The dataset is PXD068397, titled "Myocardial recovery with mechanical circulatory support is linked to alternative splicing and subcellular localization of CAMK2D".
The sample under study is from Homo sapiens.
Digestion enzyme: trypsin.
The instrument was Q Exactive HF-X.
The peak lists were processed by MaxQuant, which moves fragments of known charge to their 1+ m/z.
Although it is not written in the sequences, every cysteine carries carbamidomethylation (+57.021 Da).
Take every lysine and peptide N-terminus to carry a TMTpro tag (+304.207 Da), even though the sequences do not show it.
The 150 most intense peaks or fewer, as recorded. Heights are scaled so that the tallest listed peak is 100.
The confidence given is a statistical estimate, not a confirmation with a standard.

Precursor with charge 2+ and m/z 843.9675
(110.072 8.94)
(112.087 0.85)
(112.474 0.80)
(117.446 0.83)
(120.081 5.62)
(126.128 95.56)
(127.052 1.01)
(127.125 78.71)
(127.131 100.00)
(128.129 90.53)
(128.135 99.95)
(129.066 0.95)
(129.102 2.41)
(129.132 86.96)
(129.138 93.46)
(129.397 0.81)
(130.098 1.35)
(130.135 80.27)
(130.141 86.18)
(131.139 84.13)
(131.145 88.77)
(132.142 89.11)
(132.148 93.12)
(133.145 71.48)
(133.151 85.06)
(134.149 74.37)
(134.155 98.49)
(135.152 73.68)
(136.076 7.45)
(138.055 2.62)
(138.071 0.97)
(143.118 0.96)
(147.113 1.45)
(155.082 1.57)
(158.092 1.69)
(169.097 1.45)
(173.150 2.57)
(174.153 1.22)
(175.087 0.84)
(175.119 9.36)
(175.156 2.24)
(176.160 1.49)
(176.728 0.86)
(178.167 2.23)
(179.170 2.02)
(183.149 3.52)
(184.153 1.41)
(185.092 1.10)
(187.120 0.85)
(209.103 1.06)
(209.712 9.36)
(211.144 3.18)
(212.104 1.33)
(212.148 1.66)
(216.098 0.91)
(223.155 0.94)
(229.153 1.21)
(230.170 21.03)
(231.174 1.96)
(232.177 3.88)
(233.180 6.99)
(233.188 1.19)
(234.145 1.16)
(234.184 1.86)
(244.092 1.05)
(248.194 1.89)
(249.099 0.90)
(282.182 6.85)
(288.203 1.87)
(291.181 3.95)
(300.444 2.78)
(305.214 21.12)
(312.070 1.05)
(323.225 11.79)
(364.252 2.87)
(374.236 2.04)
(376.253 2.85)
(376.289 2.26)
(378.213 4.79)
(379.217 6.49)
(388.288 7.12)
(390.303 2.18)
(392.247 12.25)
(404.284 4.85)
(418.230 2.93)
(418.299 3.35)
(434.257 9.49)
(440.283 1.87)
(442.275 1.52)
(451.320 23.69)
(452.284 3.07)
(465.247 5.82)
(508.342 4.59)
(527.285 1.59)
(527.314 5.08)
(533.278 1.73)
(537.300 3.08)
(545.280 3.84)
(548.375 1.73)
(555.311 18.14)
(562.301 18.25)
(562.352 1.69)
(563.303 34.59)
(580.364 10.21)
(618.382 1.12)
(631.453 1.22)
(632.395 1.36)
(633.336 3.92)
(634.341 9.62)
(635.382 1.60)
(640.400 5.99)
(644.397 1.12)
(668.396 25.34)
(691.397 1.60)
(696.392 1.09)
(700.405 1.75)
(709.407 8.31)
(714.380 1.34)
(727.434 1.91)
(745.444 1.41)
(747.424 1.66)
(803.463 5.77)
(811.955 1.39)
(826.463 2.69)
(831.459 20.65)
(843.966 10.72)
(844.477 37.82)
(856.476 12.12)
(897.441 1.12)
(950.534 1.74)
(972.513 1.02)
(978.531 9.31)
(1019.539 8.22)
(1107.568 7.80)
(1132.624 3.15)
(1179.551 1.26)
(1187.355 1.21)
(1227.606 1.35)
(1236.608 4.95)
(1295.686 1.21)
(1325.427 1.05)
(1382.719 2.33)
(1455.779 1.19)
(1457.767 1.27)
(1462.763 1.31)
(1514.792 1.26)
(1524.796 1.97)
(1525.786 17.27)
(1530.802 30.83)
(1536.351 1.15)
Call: SYLYFEEK
How sure: 99%
Other possibilities: -
Chemical formula: C68[13C]14H121N11[15N]4O22 | Error: +2.5 ppm | Explained intensity: 81% | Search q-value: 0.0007 | Protein match: Set1/Ash2 histone methyltransferase complex subunit ASH2 (ASH2L, Q9UBL3) | Position in protein: 516-523 | Organism: Homo sapiens | Neutral mass: 1685.920 Da | Residues whose order the peaks leave open: none
Peak identities: imm F (120.08); reporter ion (126.13); reporter ion (127.13); reporter ion (127.13); reporter ion (128.13); reporter ion (128.14); reporter ion (129.13); reporter ion (129.14); reporter ion (130.14); reporter ion (130.14); reporter ion (131.14); reporter ion (131.15); reporter ion (132.14); reporter ion (132.15); reporter ion (133.15); reporter ion (133.15); reporter ion (134.15); reporter ion (134.16); reporter ion (135.15); imm Y (136.08); intact tag (305.21); a1 (364.25); b1 (392.25); y1 (451.32); a2 (527.31); b2-H2O (537.30); b2 (555.31); y2-H2O (562.35); y2 (580.36); a3 (640.40); b3 (668.40); y3-H2O (691.40); y3 (709.41); a4 (803.46); b4 (831.46); prec++ (843.97); y4 (856.48); a5 (950.53); b5 (978.53); y5 (1019.54); b6 (1107.57); y6 (1132.62); b7 (1236.61); y7 (1295.69)